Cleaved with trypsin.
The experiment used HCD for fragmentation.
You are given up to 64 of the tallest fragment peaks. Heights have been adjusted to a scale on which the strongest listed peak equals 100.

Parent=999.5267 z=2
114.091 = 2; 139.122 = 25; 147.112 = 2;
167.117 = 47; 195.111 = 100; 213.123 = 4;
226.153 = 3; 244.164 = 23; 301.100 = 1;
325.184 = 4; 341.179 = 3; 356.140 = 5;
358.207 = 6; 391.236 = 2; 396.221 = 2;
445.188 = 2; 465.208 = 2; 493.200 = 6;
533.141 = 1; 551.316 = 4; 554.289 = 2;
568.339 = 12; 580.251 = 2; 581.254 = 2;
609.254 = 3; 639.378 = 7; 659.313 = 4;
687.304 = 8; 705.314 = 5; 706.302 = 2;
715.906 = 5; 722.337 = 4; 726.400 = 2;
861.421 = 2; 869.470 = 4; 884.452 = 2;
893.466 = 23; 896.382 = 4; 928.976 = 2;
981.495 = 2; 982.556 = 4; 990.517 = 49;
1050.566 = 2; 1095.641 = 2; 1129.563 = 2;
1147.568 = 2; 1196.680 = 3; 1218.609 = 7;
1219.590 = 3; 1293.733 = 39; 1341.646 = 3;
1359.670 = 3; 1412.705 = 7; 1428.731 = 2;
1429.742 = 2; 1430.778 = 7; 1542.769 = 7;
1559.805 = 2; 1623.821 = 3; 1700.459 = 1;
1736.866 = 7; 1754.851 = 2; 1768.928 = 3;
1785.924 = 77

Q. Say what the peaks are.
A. 147.112 is y1 +K | 244.164 is y2 +P | 358.207 is y3 +N | 568.339 is y5 +PL | 639.378 is y6 +A | 869.470 is y8 +TE | 982.556 is y9 +L | 1095.641 is y10 +L | 1196.680 is y11 +T | 1293.733 is y12 +P | 1430.778 is y13 +H | 715.906 is y13²⁺ | 1785.924 is y16 +PEE | 893.466 is y16²⁺ | 928.976 is y17²⁺ +A | 213.123 is b2 +[Acetyl]-VA | 705.314 is b6 | 1359.670 is b12 | 226.153 is y2-H2O | 341.179 is y3-NH3 | 551.316 is y5-NH3 | 884.452 is y16-H2O²⁺ | 195.111 is b2-H2O | 687.304 is b6-H2O | 1341.646 is b12-H2O | 1412.705 is b13-H2O | 1736.866 is b16-H2O | 114.091 is a1 | 990.517 is precursor-H2O²⁺ | 325.184 is int PLN | 356.140 is int PEE | 396.221 is int APLN | 465.208 is int EHPT | 493.200 is int PEEH

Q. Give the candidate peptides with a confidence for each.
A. [Acetyl]-VAPEEHPTLLTEAPLNPK - confident

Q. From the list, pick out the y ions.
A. y1, y2, y3, y5, y6, y8, y9, y10, y11, y12, y13, y16 and y17.

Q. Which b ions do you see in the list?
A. b2, b6 and b12.